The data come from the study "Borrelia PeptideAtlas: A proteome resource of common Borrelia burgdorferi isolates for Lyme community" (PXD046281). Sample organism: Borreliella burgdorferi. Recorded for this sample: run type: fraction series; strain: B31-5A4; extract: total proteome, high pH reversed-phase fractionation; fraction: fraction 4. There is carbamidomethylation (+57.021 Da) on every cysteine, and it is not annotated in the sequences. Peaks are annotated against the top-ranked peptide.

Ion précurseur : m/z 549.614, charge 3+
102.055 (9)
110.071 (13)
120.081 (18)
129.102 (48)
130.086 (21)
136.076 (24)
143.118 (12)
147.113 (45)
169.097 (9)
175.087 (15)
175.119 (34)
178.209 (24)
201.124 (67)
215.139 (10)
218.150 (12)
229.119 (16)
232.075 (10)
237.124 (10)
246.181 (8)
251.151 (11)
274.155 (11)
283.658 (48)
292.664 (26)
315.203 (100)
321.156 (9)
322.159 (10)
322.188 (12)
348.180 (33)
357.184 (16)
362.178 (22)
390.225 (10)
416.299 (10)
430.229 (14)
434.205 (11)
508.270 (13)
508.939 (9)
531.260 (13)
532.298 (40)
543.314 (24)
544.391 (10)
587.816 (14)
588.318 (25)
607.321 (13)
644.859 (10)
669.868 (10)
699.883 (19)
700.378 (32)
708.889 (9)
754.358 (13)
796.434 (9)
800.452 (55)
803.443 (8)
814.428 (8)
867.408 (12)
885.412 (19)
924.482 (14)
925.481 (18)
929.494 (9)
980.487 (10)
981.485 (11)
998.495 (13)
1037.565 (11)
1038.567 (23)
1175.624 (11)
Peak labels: 147.113 [y1], 218.150 [y2], 315.203 [y3], 430.229 [y4], 543.314 [y5], 800.452 [y8], 929.494 [y9], 129.102 [y1-18], 130.086 [y1-17], 201.124 [y2-17], 102.055 [immonium E]
Best candidate: (+42.01)-W(+15.99)VNM(+15.99)IESGIIDPAK
Estimated probability: 90%
Elemental formula: C73H115N17O24S
Calculated mass: 1645.8022 Da
Explained intensity: 33%
Precursor neutral mass: 1645.820 Da
Order not fixed by the main ion series: W1-I5, S7-I9